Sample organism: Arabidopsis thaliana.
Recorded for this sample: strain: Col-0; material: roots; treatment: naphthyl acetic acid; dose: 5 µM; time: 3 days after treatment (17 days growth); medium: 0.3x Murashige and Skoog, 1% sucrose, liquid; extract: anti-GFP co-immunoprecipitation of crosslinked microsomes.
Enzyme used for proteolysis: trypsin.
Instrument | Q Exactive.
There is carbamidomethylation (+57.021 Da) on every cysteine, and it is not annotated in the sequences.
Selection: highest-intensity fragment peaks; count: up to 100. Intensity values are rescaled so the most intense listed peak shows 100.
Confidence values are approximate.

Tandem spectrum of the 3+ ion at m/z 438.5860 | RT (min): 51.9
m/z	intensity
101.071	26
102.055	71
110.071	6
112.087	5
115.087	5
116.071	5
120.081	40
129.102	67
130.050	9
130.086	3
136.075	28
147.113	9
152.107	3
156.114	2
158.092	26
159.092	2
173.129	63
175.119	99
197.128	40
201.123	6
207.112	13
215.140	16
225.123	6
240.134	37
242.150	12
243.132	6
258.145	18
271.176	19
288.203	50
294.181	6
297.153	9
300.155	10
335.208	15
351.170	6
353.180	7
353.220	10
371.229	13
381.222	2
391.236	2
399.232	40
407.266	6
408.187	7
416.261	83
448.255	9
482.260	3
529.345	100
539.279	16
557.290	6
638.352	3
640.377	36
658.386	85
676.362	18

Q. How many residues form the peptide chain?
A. Number of residues: 11.

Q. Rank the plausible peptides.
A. EKIEGVELQLR
Confidence: very strong

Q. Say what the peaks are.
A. 529.345: y4 | 175.119: y1 | 658.386: y5 | 416.261: y3 | 102.055: a1 | 288.203: y2 | 399.232: y3-NH3 | 240.134: b2-H2O | 640.377: y5-H2O | 101.071: imm Q | 158.092: y1-NH3 | 271.176: y2-NH3 | 258.145: b2 | 215.140: int. IE-CO | 539.279: b5-H2O | 371.229: b3 | 242.150: int. LQ | 353.220: b3-H2O | 300.155: int. IEG | 225.123: int. IE-H2O | 243.132: int. IE | 557.290: b5 | 112.087: imm R-NH3 | 638.352: b6-H2O | 482.260: b4-H2O

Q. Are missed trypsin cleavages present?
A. 1, located after K2.

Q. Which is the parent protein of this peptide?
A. Transmembrane emp24 domain-containing protein p24delta5 (At1g21900, Q8RWM6), residues 140 to 150 (not unique: other genes encoding it, 1).

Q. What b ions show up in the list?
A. b2, b3 and b5.